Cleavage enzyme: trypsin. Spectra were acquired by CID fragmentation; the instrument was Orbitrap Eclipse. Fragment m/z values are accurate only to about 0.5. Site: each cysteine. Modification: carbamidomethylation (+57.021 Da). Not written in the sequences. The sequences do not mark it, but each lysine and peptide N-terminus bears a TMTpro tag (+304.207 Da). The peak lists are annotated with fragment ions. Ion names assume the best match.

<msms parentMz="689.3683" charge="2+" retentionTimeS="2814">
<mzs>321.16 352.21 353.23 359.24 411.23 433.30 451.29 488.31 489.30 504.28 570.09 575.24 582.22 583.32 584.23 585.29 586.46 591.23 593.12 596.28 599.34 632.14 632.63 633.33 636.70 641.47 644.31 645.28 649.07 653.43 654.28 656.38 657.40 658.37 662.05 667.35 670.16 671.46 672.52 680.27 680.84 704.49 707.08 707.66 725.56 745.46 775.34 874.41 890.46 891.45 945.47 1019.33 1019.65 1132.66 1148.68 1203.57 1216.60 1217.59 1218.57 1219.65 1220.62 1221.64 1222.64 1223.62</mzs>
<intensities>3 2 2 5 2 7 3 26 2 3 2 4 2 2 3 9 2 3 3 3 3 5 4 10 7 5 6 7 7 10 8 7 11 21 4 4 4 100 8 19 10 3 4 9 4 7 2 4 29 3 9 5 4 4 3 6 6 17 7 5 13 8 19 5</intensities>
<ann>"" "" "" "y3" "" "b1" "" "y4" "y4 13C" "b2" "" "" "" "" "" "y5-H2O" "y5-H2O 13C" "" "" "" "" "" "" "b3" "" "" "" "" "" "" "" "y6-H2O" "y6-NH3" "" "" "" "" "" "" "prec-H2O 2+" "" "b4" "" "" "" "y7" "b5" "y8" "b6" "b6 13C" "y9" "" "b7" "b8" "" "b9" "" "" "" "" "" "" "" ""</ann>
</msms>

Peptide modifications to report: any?
No reportable modification.

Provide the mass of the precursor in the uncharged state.
Result 1376.722 Da; calc: (m/z − 1.00728) × 2.

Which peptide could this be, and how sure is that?
QAEAADELAR
Confidence in the match: high

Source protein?
Putative M protein (KY5_5515c, A0A291QGF4), residues 547 to 556.